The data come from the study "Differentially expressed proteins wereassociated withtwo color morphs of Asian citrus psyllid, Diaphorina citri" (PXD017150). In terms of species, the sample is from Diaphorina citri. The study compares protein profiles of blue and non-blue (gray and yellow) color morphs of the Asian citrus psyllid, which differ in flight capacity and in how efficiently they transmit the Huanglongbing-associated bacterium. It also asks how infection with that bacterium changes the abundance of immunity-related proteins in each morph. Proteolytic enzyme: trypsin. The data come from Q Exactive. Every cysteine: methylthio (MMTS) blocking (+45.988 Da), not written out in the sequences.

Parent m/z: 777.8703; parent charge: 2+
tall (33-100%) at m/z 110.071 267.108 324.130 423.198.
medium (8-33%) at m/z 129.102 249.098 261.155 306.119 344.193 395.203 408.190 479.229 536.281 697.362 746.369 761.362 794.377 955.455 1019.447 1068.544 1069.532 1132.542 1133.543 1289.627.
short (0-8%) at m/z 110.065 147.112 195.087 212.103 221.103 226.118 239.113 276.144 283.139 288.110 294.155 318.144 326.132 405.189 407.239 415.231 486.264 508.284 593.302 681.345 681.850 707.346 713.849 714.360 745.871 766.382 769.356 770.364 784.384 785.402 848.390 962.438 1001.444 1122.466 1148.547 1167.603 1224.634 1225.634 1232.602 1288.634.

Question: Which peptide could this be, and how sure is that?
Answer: [+42.0106]-SHGVLGNSPNAAM[+15.9949]NK
P(correct): 99%

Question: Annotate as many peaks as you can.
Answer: 147.112 = y1+, 261.155 = y2+, 408.190 = y3+, 479.229 = y4+, 761.362 = y7+, 848.390 = y8+, 962.438 = y9+, 1019.447 = y10+, 1132.542 = y11+, 1288.634 = y13+, 267.108 = b2+, 324.130 = b3+, 423.198 = b4+, 536.281 = b5+, 593.302 = b6+, 707.346 = b7+, 794.377 = b8+, 129.102 = y1-H2O+, 344.193 = y3-CH4SO+, 415.231 = y4-CH4SO+, 486.264 = y5-CH4SO+, 697.362 = y7-CH4SO+, 955.455 = y10-CH4SO+, 1001.444 = y10-H2O+, 1068.544 = y11-CH4SO+, 1167.603 = y12-CH4SO+, 1224.634 = y13-CH4SO+, 249.098 = b2-H2O+, 306.119 = b3-H2O+, 405.189 = b4-H2O+, 239.113 = a2+, 395.203 = a4+, 508.284 = a5+, 766.382 = a8+, 745.871 = parent-CH4SO++, 769.356 = parent-NH3++, 195.087 = HG internal, 212.103 = PN internal, 283.139 = PNA internal, 294.155 = HGV internal, 407.239 = HGVL internal, 110.071 = immonium H, 1133.543 = y11+ isotope, 1225.634 = y13-CH4SO+ isotope

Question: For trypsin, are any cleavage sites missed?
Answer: None were missed.